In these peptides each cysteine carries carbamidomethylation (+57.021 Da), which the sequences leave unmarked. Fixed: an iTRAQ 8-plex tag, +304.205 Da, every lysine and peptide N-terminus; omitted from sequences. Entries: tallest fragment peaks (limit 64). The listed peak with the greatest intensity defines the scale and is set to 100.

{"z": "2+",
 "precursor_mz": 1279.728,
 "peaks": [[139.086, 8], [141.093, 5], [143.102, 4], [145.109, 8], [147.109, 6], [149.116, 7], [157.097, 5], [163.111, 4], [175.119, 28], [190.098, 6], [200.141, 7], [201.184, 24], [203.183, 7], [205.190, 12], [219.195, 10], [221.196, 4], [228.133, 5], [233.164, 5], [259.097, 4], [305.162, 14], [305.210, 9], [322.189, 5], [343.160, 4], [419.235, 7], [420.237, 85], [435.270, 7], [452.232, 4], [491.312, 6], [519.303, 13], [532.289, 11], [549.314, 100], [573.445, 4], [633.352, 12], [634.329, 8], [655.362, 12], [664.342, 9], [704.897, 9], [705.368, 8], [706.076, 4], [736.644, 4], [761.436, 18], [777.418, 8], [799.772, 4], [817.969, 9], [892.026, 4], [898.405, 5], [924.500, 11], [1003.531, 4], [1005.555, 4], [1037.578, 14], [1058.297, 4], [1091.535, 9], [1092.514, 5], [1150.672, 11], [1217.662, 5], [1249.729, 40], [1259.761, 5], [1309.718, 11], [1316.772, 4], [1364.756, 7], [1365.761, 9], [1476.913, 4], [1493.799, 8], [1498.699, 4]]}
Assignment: DVNKQ(deam)DVLLFIDNIFR
Estimated confidence: 98%
Chemical formula: C103[13C]14H188N28[15N]2O33
Source protein: ATP synthase subunit beta, chloroplastic (atpB, A0T0D2)
Residues: 246-261
Neutral mass: 2557.441 Da
Order taken from the database: none
Peak annotations:
175.119: y(1)
200.141: internal NI-CO
228.133: internal NI
305.162: y(2)-NH3
305.210: cleaved tag
322.189: y(2)
343.160: internal IDN
420.237: b(1)
435.270: y(3)
491.312: a(2)
519.303: b(2)
532.289: y(4)-NH3
549.314: y(4)
633.352: b(3)
664.342: y(5)
761.436: b(8)^2
777.418: y(6)
817.969: b(9)^2
924.500: y(7)
1005.555: b(12)^2
1037.578: y(8)
1150.672: y(9)
1249.729: y(10)
1309.718: b(6)
1364.756: y(11)
1365.761: y(11) isotope
1493.799: y(12)

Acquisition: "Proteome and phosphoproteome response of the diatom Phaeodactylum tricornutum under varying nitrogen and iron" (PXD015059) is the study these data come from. This sample is of Phaeodactylum tricornutum origin. The diatom Phaeodactylum tricornutum was grown under varying iron levels over a diel cycle, or under short-term nitrogen changes with different nitrogen sources. The proteome and phosphoproteome were profiled with iTRAQ labelling to find phosphorylation changes tied to nutrient status. The sample: material: cells. Proteins were subjected to digestion with trypsin. Acquisition was done on LTQ Orbitrap Velos.